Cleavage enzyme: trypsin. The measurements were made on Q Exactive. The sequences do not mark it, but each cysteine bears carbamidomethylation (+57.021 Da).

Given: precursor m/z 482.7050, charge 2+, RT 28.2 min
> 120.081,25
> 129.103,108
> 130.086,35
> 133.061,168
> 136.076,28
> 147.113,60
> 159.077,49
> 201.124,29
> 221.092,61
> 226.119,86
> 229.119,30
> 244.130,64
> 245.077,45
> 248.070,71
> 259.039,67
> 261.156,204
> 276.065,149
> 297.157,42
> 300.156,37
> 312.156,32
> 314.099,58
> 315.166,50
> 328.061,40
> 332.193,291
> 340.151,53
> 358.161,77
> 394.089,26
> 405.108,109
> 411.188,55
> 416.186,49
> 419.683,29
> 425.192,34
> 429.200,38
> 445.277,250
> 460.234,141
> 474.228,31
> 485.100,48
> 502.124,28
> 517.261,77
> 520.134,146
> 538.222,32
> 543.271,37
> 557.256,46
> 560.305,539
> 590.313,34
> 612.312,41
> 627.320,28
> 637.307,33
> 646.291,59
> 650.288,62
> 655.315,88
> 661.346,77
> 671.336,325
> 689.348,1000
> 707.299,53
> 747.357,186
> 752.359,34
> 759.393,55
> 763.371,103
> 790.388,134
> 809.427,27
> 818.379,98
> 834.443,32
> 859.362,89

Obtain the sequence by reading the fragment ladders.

For precursor m/z 482.7050 and charge 2+: neutral mass 963.395 Da.

y series, read from the C-terminus, beginning at water plus a proton (19.018):
y1 147.113: +128.095 = K
y2 261.156: +114.043 = N
y3 332.193: +71.037 = A
y4 445.277: +113.084 = L/I
y5 560.305: +115.028 = D
y6 689.348: +129.043 = a gap consistent with E
MH+ minus the last y ion: 275.05 = possibly C(+57.02) + D (order not shown)

b ions read from the N-terminal end; the starting point is a proton (1.007):
b2 276.065: +275.058 = possibly C(+57.02) + D (order not shown)
b3 405.108: +129.043 = a gap consistent with E
b4 520.134: +115.026 = D

These steps get as far as <gap 275.058><gap 129.043>DLANK, leaving the gaps open. L = Leu or Ile.

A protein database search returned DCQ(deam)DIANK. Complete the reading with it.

275.058 Da is DC(cam), whose residues add up to 275.058.
129.043 Da is Q(deam), whose residues add up to 129.043.
Its calculated mass is 963.397 Da, and the precursor gives 963.395.

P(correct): 99%
Interpreted peaks:
* 129.103 = y1-H2O
* 130.086 = y1-NH3
* 147.113 = y1
* 201.124 = internal DI-CO
* 229.119 = internal DI
* 244.130 = y2-NH3
* 245.077 = internal Q(deam)D
* 248.070 = a2
* 261.156 = y2
* 276.065 = b2
* 300.156 = internal DIA
* 315.166 = y3-NH3
* 332.193 = y3
* 358.161 = internal Q(deam)DI
* 405.108 = b3
* 416.186 = y7-H2O++
* 425.192 = y7++
* 429.200 = internal Q(deam)DIA
* 445.277 = y4
* 502.124 = b4-H2O
* 520.134 = b4
* 560.305 = y5
* 671.336 = y6-H2O
* 689.348 = y6